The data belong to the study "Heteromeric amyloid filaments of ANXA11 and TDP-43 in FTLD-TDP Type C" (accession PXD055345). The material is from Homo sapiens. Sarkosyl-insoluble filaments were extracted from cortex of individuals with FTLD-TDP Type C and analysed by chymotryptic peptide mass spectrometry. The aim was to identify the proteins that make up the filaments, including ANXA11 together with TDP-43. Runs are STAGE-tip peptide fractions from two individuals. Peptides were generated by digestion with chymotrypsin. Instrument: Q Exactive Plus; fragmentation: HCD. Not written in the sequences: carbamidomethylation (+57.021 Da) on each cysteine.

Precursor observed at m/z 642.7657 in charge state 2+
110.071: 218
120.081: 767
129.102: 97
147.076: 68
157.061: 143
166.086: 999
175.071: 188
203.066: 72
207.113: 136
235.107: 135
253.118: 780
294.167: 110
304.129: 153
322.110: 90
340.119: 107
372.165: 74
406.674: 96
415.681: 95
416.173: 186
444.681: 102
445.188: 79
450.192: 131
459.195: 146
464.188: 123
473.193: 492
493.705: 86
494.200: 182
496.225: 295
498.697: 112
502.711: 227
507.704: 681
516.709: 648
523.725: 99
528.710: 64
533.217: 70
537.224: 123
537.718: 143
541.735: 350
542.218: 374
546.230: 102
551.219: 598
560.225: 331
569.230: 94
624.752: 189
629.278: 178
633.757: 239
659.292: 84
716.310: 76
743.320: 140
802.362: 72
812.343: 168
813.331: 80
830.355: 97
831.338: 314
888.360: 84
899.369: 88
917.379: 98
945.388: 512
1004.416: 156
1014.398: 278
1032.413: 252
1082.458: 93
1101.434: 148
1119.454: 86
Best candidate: SDHRYGDGGSSF (prob. 99%)
Chemical formula: C53H73N17O21; Error: +0.1 ppm; Explained intensity: 67%; Cleavages seen: 9 of 11; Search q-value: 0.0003; Organism: Homo sapiens; Specificity: one end was not made by the enzyme; Residues the ladder does not order: S1-D2, H3-R4
Fragment ions:
- 166.09: y1
- 253.12: y2
- 1082.46: y10
- 541.74: y10++
- 203.07: b2
- 496.23: b4
- 659.29: b5
- 716.31: b6
- 831.34: b7
- 416.17: b7++
- 888.36: b8
- 444.68: b8++
- 945.39: b9
- 473.19: b9++
- 1032.41: b10
- 516.71: b10++
- 1119.45: b11
- 560.23: b11++
- 235.11: y2-H2O
- 533.22: y10-NH3++
- 322.11: b3-H2O
- 813.33: b7-H2O
- 464.19: b9-H2O++
- 1014.40: b10-H2O
- 507.70: b10-H2O++
- 1101.43: b11-H2O
- 175.07: a2
- 917.38: a9
- 1004.42: a10
- 633.76: parent-H2O++
- 294.17: internal-HR
- 110.07: imm H
- 120.08: imm F